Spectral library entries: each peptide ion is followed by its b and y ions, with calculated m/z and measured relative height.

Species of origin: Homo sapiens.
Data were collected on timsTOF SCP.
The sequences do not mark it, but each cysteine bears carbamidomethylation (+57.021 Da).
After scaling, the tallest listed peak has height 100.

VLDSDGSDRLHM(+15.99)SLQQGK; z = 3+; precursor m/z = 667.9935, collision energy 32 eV
328.1867  83% b3
332.1928  100% y3
460.2514  48% y4
472.7346  76% y8^2
473.2173  54% b9^2
529.2766  90% y9^2
530.2457  77% b5
674.2991  15% b7
708.3566  75% y12^2
736.8674  87% y13^2
807.4029  79% y7
837.8969  65% y15^2
895.4103  96% y16^2
928.4338  28% b17^2
951.9523  62% y17^2

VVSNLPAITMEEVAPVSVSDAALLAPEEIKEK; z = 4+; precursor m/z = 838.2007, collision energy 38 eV
400.2191  52% b4
513.3031  44% b5
517.3344  69% y4
528.8004  100% y9^2
794.4771  46% b8
850.4593  48% y16^2
872.4724  34% y7
895.5247  12% b9
943.5095  53% y8
948.5198  33% y18^2
984.0384  57% y19^2
1056.5935  20% y9
1284.6504  47% b12
1513.8108  37% y14

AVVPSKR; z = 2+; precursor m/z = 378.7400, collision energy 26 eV
270.1812  8% b3
303.2139  19% y2
390.2459  61% y3
454.2660  19% b5
487.2987  99% y4
586.3671  100% y5
685.4355  12% y6

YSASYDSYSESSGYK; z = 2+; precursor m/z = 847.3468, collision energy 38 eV
251.1026  100% b2
409.1718  72% b4
541.2617  91% y5
572.2351  80% b5
687.2620  59% b6
757.3363  47% y7
920.3996  48% y8
1007.4316  89% y9
1024.3894  87% b9
1122.4586  56% y10

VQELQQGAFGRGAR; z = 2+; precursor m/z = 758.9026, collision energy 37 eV
357.1768  100% b3
598.3195  74% b5
663.3685  93% y6
854.4366  70% b8
919.4857  100% y9
1058.5265  80% b10
1160.6283  92% y11

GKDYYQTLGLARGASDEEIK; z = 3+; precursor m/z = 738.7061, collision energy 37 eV
260.1969  60% y2
301.1506  53% b3
389.2395  43% y3
464.2140  56% b4
518.2820  34% y4
538.2725  24% y10^2
605.8088  64% b11^2
623.3253  80% y12^2
627.2773  71% b5
633.3090  42% y5
679.8674  52% y13^2
730.3912  53% y14^2
747.8886  48% b14^2
755.3359  37% b6
791.3781  66% y7
791.4046  100% b15^2
794.4205  53% y15^2
848.9181  69% b16^2
875.9521  76% y16^2
913.4394  43% b17^2
957.4838  66% y17^2
969.4677  41% b8
977.9607  52% b18^2
1014.9973  44% y18^2
1026.4891  28% b9
1075.5378  37% y10

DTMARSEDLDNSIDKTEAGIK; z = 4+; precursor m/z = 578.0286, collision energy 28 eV
260.1969  54% y2
317.2183  44% y3
373.7240  55% y7^2
388.2554  35% y4
431.2375  54% y8^2
487.7795  56% y9^2
510.2267  80% b9^2
531.2955  87% y10^2
575.2606  68% b5
588.3170  100% y11^2
618.3457  13% y6
645.8304  60% y12^2
702.3724  63% y13^2
746.4407  28% y7
759.8859  41% y14^2
791.3352  21% b7
861.4677  37% y8
867.9232  64% y16^2
906.3622  56% b8
1061.5837  49% y10

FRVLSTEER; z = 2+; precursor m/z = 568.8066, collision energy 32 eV
304.1616  51% y2
403.2452  75% b3
516.3293  71% b4
621.2839  100% y5
734.3679  59% y6
833.4363  100% y7
833.4516  79% b7
962.4942  87% b8

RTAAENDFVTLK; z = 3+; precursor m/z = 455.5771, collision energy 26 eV
258.1561  39% b2
260.1969  32% y2
329.1932  60% b3
361.2445  43% y3
400.2303  52% b4
460.3130  45% y4
529.2729  49% b5
607.3813  100% y5
643.3158  30% b6
722.4083  36% y6
758.3428  54% b7
836.4512  25% y7
905.4112  58% b8
965.4938  33% y8

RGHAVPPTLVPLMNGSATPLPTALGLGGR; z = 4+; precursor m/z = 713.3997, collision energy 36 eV
421.2481  96% y9^2
422.2259  60% b4
459.2674  64% y5
465.2694  96% b9^2
521.2943  77% b5
563.3300  100% b11^2
643.3886  55% y7
741.4072  67% y16^2
742.4138  34% b14^2
744.4363  51% y8
806.9274  96% y17^2
841.4890  35% y9
929.5316  59% b9
1028.6000  35% b10
1051.6259  55% y11

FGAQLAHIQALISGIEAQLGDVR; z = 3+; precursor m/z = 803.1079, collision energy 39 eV
274.1874  89% y2
363.1901  6% b7^2
446.2358  48% y4
519.2800  55% b10^2
529.2855  74% y10^2
559.3198  48% y5
575.8220  97% b11^2
629.3435  52% y12^2
632.3641  98% b12^2
675.8801  88% b13^2
687.3784  23% y6
758.4155  55% y7
785.4334  100% y15^2
887.4581  45% y8
946.0234  81% y18^2
966.5156  43% b9
1037.5527  41% b10
1057.5636  63% y10
1144.5957  49% y11
1150.6367  62% b11

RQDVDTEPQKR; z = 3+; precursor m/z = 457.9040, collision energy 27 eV
250.1348  100% b4^2
303.2139  29% y2
400.1939  75% b3
431.2725  32% y3
499.2623  65% b4
528.3253  65% y4
614.2892  26% b5
715.3369  48% b6
758.4155  43% y6
844.3795  74% b7
873.4424  40% y7

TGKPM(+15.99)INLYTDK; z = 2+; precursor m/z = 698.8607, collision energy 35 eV
262.1397  37% y2
287.1714  47% b3
363.1874  62% y3
384.2242  95% b4
526.2507  96% y4
639.3348  47% y5
644.3436  76% b6
753.3777  100% y6
758.3865  10% b7
866.4618  73% y7
871.4706  42% b8
1034.5339  67% b9
1110.5499  53% y9
1250.6085  50% b11

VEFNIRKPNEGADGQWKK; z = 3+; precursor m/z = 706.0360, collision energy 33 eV
376.1867  18% b3
444.2585  14% b7^2
461.2871  24% y3
490.2296  21% b4
549.8063  39% b9^2
614.3276  23% b10^2
615.2991  50% y11^2
642.8384  3% b11^2
646.3671  38% y5
678.3569  36% b12^2
735.8704  48% b13^2
828.4105  40% b15^2
832.4312  17% y7
870.9606  18% y15^2
887.5098  16% b7
889.4526  10% y8
921.4501  23% b16^2
944.4948  100% y16^2
1132.5382  27% y10